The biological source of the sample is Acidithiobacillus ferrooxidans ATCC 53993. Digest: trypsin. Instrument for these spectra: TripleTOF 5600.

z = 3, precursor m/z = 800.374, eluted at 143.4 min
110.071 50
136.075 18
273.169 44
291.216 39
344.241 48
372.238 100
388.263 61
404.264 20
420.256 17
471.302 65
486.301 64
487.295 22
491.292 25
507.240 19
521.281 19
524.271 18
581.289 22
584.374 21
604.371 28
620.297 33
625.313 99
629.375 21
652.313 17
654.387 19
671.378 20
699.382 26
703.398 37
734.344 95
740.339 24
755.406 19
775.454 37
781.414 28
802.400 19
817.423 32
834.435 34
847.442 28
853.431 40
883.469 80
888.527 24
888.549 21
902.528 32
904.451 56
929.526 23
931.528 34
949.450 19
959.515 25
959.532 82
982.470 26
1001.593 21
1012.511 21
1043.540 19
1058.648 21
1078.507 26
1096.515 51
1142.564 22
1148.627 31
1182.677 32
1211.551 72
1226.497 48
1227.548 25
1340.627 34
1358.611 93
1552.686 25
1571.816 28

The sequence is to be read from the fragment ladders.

The precursor appears at m/z 800.374 with charge 3+; its neutral mass is 2398.100 Da.

The y series is read from the C-terminus and starts from water plus a proton (19.018):
y(n) 524.271: +505.253 = a stretch that the mass alone does not identify
y(n) 625.313: +101.042 = T
y(n) 740.339: +115.026 = D
y(n) 853.431: +113.092 = L/I
y(n) 982.470: +129.039 = E
y(n) 1096.515: +114.045 = N
y(n) 1211.551: +115.036 = D
y(n) 1358.611: +147.060 = F
y(n) 1552.686: +194.075 = a gap that fits G + H (order open)
Taking the last y ion from MH+ leaves 846.42 = a stretch that the mass alone does not identify

b ladder as read from the N-terminus, with a proton (1.007) as the base:
b(n) 273.169: +272.162 = a gap that fits Q, or A + G, after taking off the terminal +144.10 (order open)
b(n) 372.238: +99.069 = V
b(n) 471.302: +99.064 = V
b(n) 620.297: +148.995 = C(+45.99)
b(n) 734.344: +114.047 = N
b(n) 847.442: +113.098 = L/I
b(n) 904.451: +57.009 = G

The complement of y 1358.611 lies 137.05 from b 904.451: H

Combined: [272.162 Da]VVC(mmts)NLGHFDNELDT[505.253 Da]. These steps give only the mass of each gap. Any L could be I.

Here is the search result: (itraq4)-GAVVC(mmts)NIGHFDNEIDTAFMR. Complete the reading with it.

272.162 Da is (itraq4)-GA, whose residues add up to 272.161.
505.253 Da is AFMR, whose residues add up to 505.247.
Calculated mass 2398.099 Da; observed 2398.100 Da.

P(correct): 0.99
Marked peaks: 372.24: b3, 625.31: y5, 734.34: b6, 1358.61: y11, 1211.55: y10, 471.30: b4, 904.45: b8, 1096.52: y9, 110.07: immonium H, 344.24: a3, 273.17: b2, 853.43: y7, 620.30: b5, 847.44: b7, 1078.51: y9-H2O, 982.47: y8, 1552.69: y13, 740.34: y6, 507.24: y4-NH3, 524.27: y4, 652.31: b11(2+)